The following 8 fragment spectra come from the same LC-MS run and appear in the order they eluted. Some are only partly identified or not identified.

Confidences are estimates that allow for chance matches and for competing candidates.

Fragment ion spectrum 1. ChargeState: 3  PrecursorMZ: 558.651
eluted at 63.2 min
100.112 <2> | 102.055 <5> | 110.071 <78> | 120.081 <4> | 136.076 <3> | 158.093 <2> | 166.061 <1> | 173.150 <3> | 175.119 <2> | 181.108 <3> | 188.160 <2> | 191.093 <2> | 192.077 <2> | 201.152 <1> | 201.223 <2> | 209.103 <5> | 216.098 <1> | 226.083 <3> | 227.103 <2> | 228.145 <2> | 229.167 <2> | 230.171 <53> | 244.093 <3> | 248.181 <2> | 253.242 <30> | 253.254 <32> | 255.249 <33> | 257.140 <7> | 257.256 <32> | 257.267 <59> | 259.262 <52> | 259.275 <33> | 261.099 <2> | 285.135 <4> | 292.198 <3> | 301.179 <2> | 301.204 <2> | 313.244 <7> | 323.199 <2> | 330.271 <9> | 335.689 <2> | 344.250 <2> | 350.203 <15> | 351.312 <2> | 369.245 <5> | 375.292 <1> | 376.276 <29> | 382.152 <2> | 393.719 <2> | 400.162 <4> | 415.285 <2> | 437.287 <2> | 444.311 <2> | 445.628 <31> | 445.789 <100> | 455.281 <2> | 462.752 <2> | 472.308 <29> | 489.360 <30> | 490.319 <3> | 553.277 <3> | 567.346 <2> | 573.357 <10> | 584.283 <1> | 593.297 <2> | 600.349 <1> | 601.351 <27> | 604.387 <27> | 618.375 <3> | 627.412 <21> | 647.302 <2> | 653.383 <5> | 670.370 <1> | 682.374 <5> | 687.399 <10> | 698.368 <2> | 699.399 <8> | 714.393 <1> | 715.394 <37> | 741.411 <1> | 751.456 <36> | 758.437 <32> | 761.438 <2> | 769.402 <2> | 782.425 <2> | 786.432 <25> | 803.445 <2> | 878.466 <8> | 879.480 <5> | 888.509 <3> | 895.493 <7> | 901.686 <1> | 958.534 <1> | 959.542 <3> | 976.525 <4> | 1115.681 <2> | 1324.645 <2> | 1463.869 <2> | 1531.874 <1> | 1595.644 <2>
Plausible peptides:
1. K(tmt)NENAHFDIK(tmt) [0.95]
Peak labels: y1+ (376.276), y2+ (489.360), y3+ (604.387), y4+ (751.456), y5+ (888.509), b2+ (472.308), b3+ (601.351), b3++ (301.179), b4+ (715.394), b5+ (786.432), b5++ (393.719), b8++ (593.297), b2-NH3+ (455.281), b2-NH3++ (228.145), b4-NH3+ (698.368), b5-NH3+ (769.402), a1+ (330.271), a2+ (444.311), a3+ (573.357), a4+ (687.399), a5+ (758.437), internal HFD (400.162), immonium E (102.055), immonium H (110.071), immonium F (120.081), tag ion (230.171)

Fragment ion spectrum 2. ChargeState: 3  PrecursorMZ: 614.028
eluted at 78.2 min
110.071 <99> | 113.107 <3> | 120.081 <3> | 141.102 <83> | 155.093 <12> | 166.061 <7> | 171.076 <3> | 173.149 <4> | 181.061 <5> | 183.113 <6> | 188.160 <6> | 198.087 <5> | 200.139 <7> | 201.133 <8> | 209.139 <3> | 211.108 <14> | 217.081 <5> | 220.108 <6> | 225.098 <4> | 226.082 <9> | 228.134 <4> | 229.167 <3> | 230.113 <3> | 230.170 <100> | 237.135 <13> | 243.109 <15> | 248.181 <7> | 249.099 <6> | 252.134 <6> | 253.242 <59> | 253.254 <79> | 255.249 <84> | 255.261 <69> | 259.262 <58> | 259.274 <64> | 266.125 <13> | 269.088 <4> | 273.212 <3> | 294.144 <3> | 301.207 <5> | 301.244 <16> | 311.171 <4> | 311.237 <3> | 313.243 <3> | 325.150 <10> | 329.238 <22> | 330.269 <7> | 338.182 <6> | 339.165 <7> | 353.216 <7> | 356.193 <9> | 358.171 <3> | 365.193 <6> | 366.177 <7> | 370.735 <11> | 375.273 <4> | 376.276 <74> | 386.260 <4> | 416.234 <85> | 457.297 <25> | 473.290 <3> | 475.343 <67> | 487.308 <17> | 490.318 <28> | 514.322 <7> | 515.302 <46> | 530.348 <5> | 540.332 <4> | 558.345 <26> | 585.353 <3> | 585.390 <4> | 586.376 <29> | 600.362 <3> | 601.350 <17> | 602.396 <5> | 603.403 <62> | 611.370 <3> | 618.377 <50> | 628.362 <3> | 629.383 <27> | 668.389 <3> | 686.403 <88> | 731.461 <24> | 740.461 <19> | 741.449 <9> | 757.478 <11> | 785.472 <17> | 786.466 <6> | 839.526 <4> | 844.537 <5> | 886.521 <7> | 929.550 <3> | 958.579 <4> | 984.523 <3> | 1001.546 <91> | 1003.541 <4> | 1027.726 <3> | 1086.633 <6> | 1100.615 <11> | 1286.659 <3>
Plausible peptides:
1. (tmt)-VQTAGVTDVHQVK(tmt) [0.99]
Peak labels: y1+ (376.276), y2+ (475.343), y3+ (603.403), y4+ (740.461), y4++ (370.735), y5+ (839.526), b1+ (329.238), b2+ (457.297), b3+ (558.345), b4+ (629.383), b5+ (686.403), b6+ (785.472), b7+ (886.521), b8+ (1001.546), b9+ (1100.615), y3-H2O+ (585.390), y3-NH3+ (586.376), b3-H2O+ (540.332), b4-H2O+ (611.370), b5-H2O+ (668.389), b8-NH3+ (984.523), a1+ (301.244), a3+ (530.348), a6+ (757.478), internal AGV (228.134), internal TAG (230.113), internal QTAG (358.171), internal VHQ (365.193), immonium H (110.071), tag ion (230.170)

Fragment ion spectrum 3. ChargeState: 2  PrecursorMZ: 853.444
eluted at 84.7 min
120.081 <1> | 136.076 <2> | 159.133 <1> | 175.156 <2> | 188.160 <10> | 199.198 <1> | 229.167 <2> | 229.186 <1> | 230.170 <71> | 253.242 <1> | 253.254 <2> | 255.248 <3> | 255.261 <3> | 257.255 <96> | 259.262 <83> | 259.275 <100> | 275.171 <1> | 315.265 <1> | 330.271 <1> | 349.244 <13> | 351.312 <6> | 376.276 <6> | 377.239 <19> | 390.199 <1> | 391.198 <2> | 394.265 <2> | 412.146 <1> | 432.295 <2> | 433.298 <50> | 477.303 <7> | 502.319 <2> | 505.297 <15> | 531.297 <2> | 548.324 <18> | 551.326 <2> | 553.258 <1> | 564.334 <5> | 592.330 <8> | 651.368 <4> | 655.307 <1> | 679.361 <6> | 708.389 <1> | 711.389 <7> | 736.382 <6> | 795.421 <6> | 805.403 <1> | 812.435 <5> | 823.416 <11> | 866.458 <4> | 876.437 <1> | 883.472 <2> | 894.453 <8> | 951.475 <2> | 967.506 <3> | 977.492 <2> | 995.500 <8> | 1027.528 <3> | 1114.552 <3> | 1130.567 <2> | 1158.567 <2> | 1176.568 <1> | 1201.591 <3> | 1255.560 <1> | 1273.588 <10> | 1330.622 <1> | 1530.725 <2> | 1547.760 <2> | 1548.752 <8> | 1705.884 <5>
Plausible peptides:
1. (tmt)-FQSSGSATYN(deam)GK(tmt) [0.99]
Peak labels: y1+ (376.276), y2+ (433.298), y3+ (548.324), y4+ (711.389), y5+ (812.435), y6+ (883.472), y8+ (1027.528), y9+ (1114.552), y10+ (1201.591), b1+ (377.239), b2+ (505.297), b3+ (592.330), b4+ (679.361), b5+ (736.382), b6+ (823.416), b7+ (894.453), b8+ (995.500), b9+ (1158.567), b10+ (1273.588), b11+ (1330.622), y3-NH3+ (531.297), b6-H2O+ (805.403), b7-H2O+ (876.437), b8-H2O+ (977.492), a1+ (349.244), a2+ (477.303), a3+ (564.334), a4+ (651.368), a5+ (708.389), a6+ (795.421), a7+ (866.458), a8+ (967.506), a9+ (1130.567), precursor+ (1705.884), immonium F (120.081), immonium Y (136.076), tag ion (230.170)

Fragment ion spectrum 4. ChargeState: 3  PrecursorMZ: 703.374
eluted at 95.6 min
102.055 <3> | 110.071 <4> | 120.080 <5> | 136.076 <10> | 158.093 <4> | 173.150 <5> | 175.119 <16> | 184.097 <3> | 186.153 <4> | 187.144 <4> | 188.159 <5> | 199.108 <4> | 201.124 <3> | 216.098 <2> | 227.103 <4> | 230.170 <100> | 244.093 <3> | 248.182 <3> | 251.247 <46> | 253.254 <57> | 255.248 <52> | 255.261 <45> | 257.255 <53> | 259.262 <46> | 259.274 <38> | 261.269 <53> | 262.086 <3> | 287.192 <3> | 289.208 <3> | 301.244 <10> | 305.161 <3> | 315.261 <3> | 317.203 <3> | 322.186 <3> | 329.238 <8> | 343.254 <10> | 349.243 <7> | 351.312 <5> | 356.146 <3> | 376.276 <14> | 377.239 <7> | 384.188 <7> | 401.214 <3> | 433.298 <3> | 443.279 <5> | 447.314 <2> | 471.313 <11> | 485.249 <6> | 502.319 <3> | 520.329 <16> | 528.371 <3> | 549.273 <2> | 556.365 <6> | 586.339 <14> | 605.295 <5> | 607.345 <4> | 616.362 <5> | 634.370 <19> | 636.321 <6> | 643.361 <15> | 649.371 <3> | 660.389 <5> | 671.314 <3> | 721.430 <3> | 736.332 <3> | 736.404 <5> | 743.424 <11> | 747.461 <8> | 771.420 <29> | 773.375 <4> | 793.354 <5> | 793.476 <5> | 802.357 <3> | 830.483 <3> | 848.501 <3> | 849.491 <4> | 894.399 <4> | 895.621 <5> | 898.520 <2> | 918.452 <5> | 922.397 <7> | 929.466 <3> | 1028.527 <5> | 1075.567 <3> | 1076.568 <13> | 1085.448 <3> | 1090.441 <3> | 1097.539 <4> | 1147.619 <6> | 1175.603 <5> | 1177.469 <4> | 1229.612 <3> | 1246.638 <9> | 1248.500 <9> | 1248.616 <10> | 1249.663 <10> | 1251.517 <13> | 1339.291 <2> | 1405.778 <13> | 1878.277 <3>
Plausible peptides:
1. (tmt)-LQN(deam)GQM(ox)NEVTLNSGK(tmt) [0.99]
Peak labels: y1+ (376.276), y2+ (433.298), y3+ (520.329), y4+ (634.370), y5+ (747.461), y6+ (848.501), b1+ (343.254), b2+ (471.313), b3+ (586.339), b4+ (643.361), b5+ (771.420), b6+ (918.452), y3-H2O+ (502.319), y4-H2O+ (616.362), b8-CH4SO+ (1097.539), a1+ (315.261), a5+ (743.424), immonium E (102.055), tag ion (230.170)

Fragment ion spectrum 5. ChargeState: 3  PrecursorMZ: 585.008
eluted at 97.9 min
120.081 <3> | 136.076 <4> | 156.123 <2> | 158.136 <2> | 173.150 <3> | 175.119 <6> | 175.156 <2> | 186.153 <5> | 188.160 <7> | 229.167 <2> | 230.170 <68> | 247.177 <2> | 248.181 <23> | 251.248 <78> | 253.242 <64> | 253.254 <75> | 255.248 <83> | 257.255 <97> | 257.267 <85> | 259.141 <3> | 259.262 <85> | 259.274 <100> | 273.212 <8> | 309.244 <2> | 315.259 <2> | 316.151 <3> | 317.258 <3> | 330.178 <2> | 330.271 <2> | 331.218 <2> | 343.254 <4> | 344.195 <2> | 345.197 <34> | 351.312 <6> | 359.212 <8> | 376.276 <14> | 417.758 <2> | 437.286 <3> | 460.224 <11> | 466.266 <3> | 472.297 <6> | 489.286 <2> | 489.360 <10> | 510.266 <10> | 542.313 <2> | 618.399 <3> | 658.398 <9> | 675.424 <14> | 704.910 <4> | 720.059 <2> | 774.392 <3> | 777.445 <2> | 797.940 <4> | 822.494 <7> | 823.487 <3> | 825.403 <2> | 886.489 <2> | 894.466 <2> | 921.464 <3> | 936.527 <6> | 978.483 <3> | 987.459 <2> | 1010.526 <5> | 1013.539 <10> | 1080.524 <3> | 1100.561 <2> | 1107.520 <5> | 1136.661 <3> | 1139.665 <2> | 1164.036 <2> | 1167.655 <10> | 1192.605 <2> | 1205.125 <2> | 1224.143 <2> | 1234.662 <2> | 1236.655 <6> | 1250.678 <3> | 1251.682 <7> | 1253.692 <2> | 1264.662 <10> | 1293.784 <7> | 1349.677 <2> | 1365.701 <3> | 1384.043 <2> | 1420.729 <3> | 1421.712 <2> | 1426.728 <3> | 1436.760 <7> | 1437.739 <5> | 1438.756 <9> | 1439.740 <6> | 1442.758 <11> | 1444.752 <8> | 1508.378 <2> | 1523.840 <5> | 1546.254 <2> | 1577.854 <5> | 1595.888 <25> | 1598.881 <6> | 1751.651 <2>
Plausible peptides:
1. (tmt)-N(deam)DK(tmt)NFGELK(tmt) [0.90]
Peak labels: y1+ (376.276), y2+ (489.360), y3+ (618.399), y4+ (675.424), y5+ (822.494), y6+ (936.527), y7+ (1293.784), y8++ (704.910), b1+ (345.197), b2+ (460.224), b4++ (466.266), b7+ (1264.662), y4-NH3+ (658.398), a7+ (1236.655), immonium F (120.081), tag ion (230.170)

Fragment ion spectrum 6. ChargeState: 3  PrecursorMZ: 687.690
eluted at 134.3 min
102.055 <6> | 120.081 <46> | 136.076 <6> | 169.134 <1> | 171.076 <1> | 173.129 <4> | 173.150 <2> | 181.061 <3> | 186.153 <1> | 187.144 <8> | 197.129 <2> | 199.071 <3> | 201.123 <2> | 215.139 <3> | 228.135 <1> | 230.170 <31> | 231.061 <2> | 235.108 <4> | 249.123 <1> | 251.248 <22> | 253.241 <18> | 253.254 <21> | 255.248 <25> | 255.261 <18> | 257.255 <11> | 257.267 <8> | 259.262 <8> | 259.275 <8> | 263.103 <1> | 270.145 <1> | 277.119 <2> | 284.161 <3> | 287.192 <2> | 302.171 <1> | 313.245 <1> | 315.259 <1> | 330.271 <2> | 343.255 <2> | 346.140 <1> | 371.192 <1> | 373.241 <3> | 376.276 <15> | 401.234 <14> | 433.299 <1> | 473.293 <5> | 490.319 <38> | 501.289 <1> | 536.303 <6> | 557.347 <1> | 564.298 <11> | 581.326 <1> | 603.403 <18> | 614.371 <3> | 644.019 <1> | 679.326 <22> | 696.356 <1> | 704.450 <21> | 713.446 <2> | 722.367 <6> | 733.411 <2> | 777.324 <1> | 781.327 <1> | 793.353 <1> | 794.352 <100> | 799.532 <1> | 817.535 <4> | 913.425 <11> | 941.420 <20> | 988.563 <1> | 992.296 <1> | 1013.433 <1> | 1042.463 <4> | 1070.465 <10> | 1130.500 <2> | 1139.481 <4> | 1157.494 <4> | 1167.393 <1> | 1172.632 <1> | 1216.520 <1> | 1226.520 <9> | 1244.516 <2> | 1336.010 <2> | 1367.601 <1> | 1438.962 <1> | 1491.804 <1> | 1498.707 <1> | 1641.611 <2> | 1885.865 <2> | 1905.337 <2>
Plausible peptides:
1. (tmt)-GNYDDFESSLTLNK(tmt) [0.75]
Peak labels: y1+ (376.276), y2+ (490.319), y3+ (603.403), y4+ (704.450), y5+ (817.535), b1+ (287.192), b2+ (401.234), b3+ (564.298), b4+ (679.326), b5+ (794.352), b6+ (941.420), b7+ (1070.465), b8+ (1157.494), b9+ (1244.516), y2-NH3+ (473.293), b5-NH3+ (777.324), b8-H2O+ (1139.481), b9-H2O+ (1226.520), a2+ (373.241), a3+ (536.303), a6+ (913.425), a7+ (1042.463), internal SL-CO (173.129), internal LT-CO (187.144), internal LT-H2O (197.129), internal SL (201.123), internal LT (215.139), internal LN (228.135), internal DD (231.061), internal DF-CO (235.108), internal FE-CO (249.123), internal DF (263.103), internal FE (277.119), internal SLT-H2O (284.161), internal SLT (302.171), immonium E (102.055), immonium F (120.081), immonium Y (136.076), tag ion (230.170)

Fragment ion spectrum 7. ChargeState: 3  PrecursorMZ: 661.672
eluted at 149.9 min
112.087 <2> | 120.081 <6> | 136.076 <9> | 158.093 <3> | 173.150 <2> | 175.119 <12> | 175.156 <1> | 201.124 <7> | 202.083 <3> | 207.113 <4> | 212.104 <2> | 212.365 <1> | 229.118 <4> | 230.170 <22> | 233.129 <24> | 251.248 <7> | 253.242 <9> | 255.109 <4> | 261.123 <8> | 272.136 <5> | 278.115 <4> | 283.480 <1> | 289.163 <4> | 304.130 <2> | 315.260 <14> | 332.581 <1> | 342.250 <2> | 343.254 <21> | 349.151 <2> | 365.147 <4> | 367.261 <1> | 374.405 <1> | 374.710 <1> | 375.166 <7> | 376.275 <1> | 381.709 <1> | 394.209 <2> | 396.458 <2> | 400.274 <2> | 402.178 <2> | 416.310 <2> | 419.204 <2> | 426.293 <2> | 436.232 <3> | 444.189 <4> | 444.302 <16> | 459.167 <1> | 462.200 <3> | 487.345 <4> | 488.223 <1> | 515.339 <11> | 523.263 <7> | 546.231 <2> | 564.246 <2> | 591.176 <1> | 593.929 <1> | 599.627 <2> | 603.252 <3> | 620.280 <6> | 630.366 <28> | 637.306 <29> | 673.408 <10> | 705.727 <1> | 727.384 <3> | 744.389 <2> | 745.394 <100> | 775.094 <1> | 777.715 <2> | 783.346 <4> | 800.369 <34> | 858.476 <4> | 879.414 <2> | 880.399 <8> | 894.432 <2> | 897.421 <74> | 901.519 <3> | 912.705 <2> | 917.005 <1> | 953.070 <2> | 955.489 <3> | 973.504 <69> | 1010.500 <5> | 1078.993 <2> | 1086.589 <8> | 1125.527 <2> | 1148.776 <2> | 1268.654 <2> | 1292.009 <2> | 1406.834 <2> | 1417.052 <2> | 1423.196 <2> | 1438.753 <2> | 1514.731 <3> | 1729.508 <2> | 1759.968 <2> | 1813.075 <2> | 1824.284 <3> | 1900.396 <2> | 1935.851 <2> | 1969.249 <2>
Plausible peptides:
1. (tmt)-LTADDLDLPYNSFNR [0.75]
Peak labels: y1+ (175.119), y2+ (289.163), y3+ (436.232), y4+ (523.263), y5+ (637.306), y6+ (800.369), y7+ (897.421), y8+ (1010.500), y9+ (1125.527), b1+ (343.254), b2+ (444.302), b3+ (515.339), b4+ (630.366), b5+ (745.394), b6+ (858.476), b7+ (973.504), b8+ (1086.589), y1-NH3+ (158.093), y2-NH3+ (272.136), y3-NH3+ (419.204), y5-NH3+ (620.280), y6-NH3+ (783.346), y7-H2O+ (879.414), y7-NH3+ (880.399), b2-H2O+ (426.293), b5-H2O+ (727.384), b7-H2O+ (955.489), a1+ (315.260), a2+ (416.310), a3+ (487.345), internal DL-CO (201.124), internal NS (202.083), internal DL (229.118), internal PY-CO (233.129), internal PY (261.123), internal YN (278.115), internal NSF (349.151), internal YNS (365.147), internal PYN (375.166), internal PYNS (462.200), immonium R-NH3 (112.087), immonium F (120.081), immonium Y (136.076), tag ion (230.170)

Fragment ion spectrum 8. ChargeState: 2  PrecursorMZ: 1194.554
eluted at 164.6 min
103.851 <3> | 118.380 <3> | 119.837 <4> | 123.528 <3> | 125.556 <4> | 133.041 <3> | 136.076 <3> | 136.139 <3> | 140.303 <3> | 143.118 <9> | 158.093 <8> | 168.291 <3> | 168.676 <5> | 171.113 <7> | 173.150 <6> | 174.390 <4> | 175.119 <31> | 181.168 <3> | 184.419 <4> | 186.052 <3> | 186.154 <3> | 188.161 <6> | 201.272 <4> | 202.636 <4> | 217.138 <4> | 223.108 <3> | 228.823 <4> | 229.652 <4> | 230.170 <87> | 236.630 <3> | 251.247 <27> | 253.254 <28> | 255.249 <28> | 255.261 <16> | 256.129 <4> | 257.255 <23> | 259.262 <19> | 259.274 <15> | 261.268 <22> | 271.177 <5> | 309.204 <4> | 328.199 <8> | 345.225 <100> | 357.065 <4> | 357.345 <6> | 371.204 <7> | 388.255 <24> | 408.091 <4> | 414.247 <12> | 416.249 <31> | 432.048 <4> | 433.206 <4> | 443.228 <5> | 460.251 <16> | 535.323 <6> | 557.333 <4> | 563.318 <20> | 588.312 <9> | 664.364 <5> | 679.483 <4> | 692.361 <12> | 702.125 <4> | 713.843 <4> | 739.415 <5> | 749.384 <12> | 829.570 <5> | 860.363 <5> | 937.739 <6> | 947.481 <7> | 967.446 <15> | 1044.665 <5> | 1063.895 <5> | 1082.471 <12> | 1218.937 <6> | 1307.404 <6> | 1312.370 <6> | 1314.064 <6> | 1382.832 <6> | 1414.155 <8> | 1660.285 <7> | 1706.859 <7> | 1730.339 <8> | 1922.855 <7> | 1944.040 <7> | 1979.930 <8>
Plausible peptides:
1. (tmt)-WFEGPTMIDDSYEQN(deam)GIR [0.99]
Peak labels: y1+ (175.119), y3+ (345.225), y4+ (460.251), y5+ (588.312), y8+ (967.446), y9+ (1082.471), b1+ (416.249), b2+ (563.318), b3+ (692.361), b4+ (749.384), b6+ (947.481), y1-NH3+ (158.093), y2-NH3+ (271.177), y3-NH3+ (328.199), y4-NH3+ (443.228), a1+ (388.255), a2+ (535.323), a3+ (664.364), internal GPT (256.129), immonium Y (136.076), tag ion (230.170)

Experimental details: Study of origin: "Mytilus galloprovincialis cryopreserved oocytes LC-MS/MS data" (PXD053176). The biological material was derived from Mytilus galloprovincialis. The study tests how two cryoprotectants, dimethyl sulfoxide and ethylene glycol, affect Mediterranean mussel oocytes, either alone with flash freezing or followed by monitored slow freezing, against seawater controls. Oocytes from four females were split into five treatments. The 20 samples were TMT-labelled and pooled, so each run holds a mix of conditions. Sample conditions: material: oocytes; multiplexed conditions: seawater control, DMSO 1.5 M, ethylene glycol 1.5 M, each cryoprotectant with flash freezing or monitored slow freezing; fraction: 4. Proteolytic enzyme: trypsin. Mass spectrometer used: LTQ Orbitrap Elite.